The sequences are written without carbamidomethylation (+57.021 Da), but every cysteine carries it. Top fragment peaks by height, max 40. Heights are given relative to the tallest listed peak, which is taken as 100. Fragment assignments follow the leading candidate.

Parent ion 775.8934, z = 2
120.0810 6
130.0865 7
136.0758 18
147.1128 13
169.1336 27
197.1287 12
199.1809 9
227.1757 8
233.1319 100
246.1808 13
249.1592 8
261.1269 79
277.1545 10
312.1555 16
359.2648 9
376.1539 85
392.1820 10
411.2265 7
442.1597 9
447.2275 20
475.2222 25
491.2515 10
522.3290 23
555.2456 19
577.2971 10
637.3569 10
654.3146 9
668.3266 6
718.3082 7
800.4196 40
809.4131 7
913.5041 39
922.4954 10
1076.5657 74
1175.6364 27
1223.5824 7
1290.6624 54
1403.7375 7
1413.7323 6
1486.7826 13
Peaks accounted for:
y1 +K 147.1128
y2 +V 246.1808
y3 +L 359.2648
y4 +Y 522.3290
y5 +D 637.3569
y6 +Y 800.4196
y7 +I 913.5041
y8 +Y 1076.5657
y9 +V 1175.6364
y10 +D 1290.6624
y11 +L 1403.7375
b2 +M(+15.99)L 261.1269
b3 +D 376.1539
b4 +V 475.2222
y1-NH3 130.0865
b2-CH4SO 197.1287
b3-CH4SO 312.1555
b4-CH4SO 411.2265
a2 233.1319
a4 447.2275
int(YI-CO) 249.1592
int(YI) 277.1545
int(IYD) 392.1820
int(YDY) 442.1597
int(LDVY) 491.2515
int(YIYD) 555.2456
imm(Y) 136.0758
Ranking:
1) M(+15.99)LDVYIYDYLVK (prob. 0.99)
Modified residues: oxidation on M1 | Mass error: -1.0 ppm | Explained intensity: 85% | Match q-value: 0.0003 | Neutral mass: 1549.772 Da | Order not shown by the fragments: none

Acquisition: Source species: Arabidopsis thaliana. Conditions of this sample: strain: Col-0; material: root; treatment: biotin 150 µM, 1 h; extract: streptavidin pull-down of biotinylated proteins. The sample was digested using trypsin. Acquisition was done on Q Exactive HF. Fragment peaks have been charge-reduced to 1+ wherever their charge could be determined.